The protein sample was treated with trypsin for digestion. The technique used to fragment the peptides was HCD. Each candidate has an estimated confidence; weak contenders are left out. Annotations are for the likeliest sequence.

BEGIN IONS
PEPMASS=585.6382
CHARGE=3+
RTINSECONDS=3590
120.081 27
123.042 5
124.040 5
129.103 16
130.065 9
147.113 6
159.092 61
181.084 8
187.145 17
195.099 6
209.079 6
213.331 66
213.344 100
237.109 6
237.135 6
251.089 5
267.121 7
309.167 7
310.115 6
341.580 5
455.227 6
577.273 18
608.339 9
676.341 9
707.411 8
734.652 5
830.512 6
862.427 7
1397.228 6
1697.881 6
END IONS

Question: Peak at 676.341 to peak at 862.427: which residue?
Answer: Gap: 186.086 | Match: tryptophan (W) | Residue mass: 186.079

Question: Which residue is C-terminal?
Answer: Lysine (K).

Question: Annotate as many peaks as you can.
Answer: 120.081 -> Imm-F; 129.103 -> y1-H2O; 147.113 -> y1; 159.092 -> Imm-W; 237.135 -> b2; 310.115 -> HGD internal; 577.273 -> b6; 608.339 -> y5; 676.341 -> b7; 707.411 -> y6; 862.427 -> b8

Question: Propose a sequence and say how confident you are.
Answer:
- VHGDPAVWWVSQFVK [confident]

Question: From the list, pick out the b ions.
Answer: b2, b6, b7 and b8.

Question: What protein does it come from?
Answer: Alpha-(1,6)-fucosyltransferase (FUT8, Q9BYC5, Homo sapiens), residues 319 to 333.

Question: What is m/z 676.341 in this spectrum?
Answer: Ion b7 is the peak at m/z 676.341: the first 7 residues (VHGDPAV), charge 1+.